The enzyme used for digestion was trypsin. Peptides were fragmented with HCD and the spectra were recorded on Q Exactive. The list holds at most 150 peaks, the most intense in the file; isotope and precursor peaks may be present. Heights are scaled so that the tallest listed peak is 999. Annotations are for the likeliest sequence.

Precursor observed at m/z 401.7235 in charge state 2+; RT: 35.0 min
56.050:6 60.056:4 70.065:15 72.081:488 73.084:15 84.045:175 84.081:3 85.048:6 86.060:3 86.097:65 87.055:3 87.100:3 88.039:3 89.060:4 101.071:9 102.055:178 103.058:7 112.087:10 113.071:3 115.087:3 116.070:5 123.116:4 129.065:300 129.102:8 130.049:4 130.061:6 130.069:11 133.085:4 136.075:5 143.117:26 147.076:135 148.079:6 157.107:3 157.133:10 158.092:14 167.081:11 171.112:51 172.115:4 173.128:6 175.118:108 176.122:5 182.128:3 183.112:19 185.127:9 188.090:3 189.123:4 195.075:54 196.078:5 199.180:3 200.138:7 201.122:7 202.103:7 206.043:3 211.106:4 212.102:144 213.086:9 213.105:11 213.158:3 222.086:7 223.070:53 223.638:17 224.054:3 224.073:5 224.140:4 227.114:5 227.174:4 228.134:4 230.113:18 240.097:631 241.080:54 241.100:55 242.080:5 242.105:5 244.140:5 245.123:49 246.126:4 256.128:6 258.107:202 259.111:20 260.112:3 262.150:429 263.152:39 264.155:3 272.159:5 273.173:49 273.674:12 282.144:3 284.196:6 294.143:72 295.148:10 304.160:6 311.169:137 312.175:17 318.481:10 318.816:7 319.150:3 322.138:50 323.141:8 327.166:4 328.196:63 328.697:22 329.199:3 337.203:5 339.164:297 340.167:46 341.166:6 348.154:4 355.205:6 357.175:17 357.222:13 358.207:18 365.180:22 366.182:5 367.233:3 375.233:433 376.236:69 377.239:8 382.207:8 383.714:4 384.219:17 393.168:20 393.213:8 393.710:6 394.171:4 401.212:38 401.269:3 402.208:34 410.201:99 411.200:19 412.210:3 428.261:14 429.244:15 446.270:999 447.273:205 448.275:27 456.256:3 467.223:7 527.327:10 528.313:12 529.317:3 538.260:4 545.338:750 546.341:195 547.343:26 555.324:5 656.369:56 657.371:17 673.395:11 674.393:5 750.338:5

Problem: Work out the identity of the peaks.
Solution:
- 175.118: y(1) +R
- 262.150: y(2) +S
- 375.233: y(3) +L
- 446.270: y(4) +A
- 223.638: y(4)²⁺
- 545.338: y(5) +V
- 273.173: y(5)²⁺
- 673.395: y(6) +Q
- 337.203: y(6)²⁺
- 258.107: b(2) +EQ
- 357.175: b(3) +V
- 157.107: y(1)-H2O
- 158.092: y(1)-NH3
- 244.140: y(2)-H2O
- 245.123: y(2)-NH3
- 357.222: y(3)-H2O
- 358.207: y(3)-NH3
- 428.261: y(4)-H2O
- 429.244: y(4)-NH3
- 527.327: y(5)-H2O
- 528.313: y(5)-NH3
- 656.369: y(6)-NH3
- 328.196: y(6)-H2O²⁺
- 240.097: b(2)-H2O
- 241.080: b(2)-NH3
- 339.164: b(3)-H2O
- 410.201: b(4)-H2O
- 102.055: a(1)
- 230.113: a(2)
- 393.213: prec-NH3²⁺
- 143.117: internal VA-CO
- 157.133: internal AL-CO
- 171.112: internal VA
- 173.128: internal LS-CO
- 183.112: internal LS-H2O
- 185.127: internal AL
- 200.138: internal QV-CO
- 201.122: internal LS
- 228.134: internal QV
- 272.159: internal ALS
- 284.196: internal VAL
- 72.081: immonium V
- 84.045: immonium E-H2O
- 86.097: immonium L/I
- 101.071: immonium Q
- 112.087: immonium R-NH3
- 73.084: immonium V iso1
- 85.048: immonium E-H2O iso1
- 87.100: immonium L/I iso1
- 103.058: a(1) iso1
- 172.115: internal VA iso1
- 176.122: y(1) iso1
- 224.140: y(4)²⁺ iso1
- 241.100: b(2)-H2O iso1
- 242.105: b(2)-H2O iso2
- 246.126: y(2)-NH3 iso1
- 259.111: b(2) iso1
- 260.112: b(2) iso2
- 263.152: y(2) iso1
- 264.155: y(2) iso2
- 273.674: y(5)²⁺ iso1
- 328.697: y(6)-H2O²⁺ iso1
- 329.199: y(6)-H2O²⁺ iso2
- 340.167: b(3)-H2O iso1
- 376.236: y(3) iso1
- 377.239: y(3) iso2
- 393.710: prec-NH3²⁺ iso1
- 447.273: y(4) iso1
- 448.275: y(4) iso2
- 529.317: y(5)-NH3 iso1
- 546.341: y(5) iso1
- 547.343: y(5) iso2
- 657.371: y(6)-NH3 iso1
- 674.393: y(6) iso1

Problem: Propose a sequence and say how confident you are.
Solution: EQVALSR - 0.99

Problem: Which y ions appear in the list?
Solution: y1, y2, y3, y4, y5 and y6.